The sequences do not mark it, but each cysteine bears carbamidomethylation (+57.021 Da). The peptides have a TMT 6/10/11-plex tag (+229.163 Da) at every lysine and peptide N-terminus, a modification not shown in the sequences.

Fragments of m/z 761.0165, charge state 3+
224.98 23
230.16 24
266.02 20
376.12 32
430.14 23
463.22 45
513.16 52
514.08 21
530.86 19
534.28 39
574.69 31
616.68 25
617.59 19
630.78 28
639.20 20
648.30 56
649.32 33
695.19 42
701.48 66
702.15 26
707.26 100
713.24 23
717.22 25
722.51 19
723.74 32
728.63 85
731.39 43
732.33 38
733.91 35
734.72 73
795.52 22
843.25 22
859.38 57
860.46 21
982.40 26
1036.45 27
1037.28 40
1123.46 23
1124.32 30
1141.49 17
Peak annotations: y1 at 376.12; y2 at 463.22; y3 at 534.28; y4 at 648.30; y5 at 795.52; y7(2+) at 530.86; y8(2+) at 574.69; y11(2+) at 733.91; b2 at 430.14; b3-98 at 513.16; b5-98 at 717.22; b8-98 at 1036.45; b9-98 at 1123.46; b10-98(2+) at 630.78; b11-98(2+) at 695.19; y15-17(2+) or y15-18(2+) at 982.40; precursor-98(3+) at 728.63; b3-98 iso1 at 514.08
Rank 1: AET[Phospho]FGGFDSHQM[Oxidation]NASK
Match probability: 98%
Close rivals: -
Elemental formula: C89[13C]8H148N23[15N]2O34PS | Share of listed intensity explained: 45% | Cleavages seen: 9 of 15 | Taxon: Homo sapiens | Precursor neutral mass: 2280.028 Da | Residues whose order the peaks leave open: A1-E2, T3-G5, G6-D8, H10-Q11

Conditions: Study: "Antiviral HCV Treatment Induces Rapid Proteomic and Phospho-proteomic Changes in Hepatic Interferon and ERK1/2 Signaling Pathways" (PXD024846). The sample under study is from Homo sapiens. The instrument was Orbitrap Fusion. MS2 resolution: low (0.5 m/z tolerance).